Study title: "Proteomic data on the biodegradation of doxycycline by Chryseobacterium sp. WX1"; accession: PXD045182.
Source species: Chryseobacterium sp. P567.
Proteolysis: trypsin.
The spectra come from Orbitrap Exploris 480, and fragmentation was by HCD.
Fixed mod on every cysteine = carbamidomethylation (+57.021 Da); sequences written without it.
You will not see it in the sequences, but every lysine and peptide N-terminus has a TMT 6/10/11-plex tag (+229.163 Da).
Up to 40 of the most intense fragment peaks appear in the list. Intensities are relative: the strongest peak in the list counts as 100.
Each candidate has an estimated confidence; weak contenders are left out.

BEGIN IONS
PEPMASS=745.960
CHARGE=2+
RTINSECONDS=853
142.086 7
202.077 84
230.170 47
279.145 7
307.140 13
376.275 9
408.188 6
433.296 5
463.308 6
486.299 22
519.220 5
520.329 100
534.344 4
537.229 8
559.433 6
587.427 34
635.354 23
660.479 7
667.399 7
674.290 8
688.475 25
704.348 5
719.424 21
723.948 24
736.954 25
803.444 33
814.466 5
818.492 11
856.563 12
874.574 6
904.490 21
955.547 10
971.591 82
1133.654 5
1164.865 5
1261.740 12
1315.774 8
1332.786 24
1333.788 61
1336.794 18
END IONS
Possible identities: {"KTPAN[Deamidated]GSK": "99%"}
Chemical formula: C57[13C]12H118N13[15N]3O19; Calculated monoisotopic mass: 1489.9073 Da; Explained intensity: 55%; Backbone bonds with an ion: 6 of 7; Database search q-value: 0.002; Residues whose order the peaks leave open: P3-A4
Ions assigned: y3 520.329, b5 971.591, intact tag 230.170, b1 587.427, y6 803.444, b2 688.475, p-H2O²⁺ 736.954, y4 635.354, b5²⁺ 486.299, y7 904.490, b4 856.563, y1 376.275, a2 660.479, y2 463.308, a1 559.433